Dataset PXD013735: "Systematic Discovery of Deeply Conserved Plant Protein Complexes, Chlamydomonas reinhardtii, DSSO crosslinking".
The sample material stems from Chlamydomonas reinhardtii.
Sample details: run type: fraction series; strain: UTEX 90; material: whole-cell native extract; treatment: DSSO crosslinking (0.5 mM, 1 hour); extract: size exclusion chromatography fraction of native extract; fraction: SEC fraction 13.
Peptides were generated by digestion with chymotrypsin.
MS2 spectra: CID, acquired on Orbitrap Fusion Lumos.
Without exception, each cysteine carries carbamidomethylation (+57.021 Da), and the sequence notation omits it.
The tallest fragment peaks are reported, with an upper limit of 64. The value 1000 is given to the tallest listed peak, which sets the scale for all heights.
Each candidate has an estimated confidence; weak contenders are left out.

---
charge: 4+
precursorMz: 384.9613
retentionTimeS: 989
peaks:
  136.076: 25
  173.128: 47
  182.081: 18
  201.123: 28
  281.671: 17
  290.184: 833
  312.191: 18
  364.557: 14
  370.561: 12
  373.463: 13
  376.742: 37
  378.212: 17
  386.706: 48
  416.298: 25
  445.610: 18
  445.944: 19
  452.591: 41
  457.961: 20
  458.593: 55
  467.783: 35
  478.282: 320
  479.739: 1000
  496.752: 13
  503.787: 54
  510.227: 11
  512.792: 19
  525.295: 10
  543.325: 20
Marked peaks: y1 +Y (182.081), y4²⁺ +IRK (290.184), b7²⁺ (386.706), b9²⁺ +AD (479.739), b12³⁺ +IRK (452.591), y4-NH3²⁺ (281.671), imm. Y (136.076)
Top hit: ARRSVSDADIRKY, probability 85%
Molecular formula: C64H109N23O21 | Error: -0.5 ppm | Share of listed intensity explained: 71% | Cleavages seen: 3 of 12 | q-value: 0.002 | Species: Chlamydomonas reinhardtii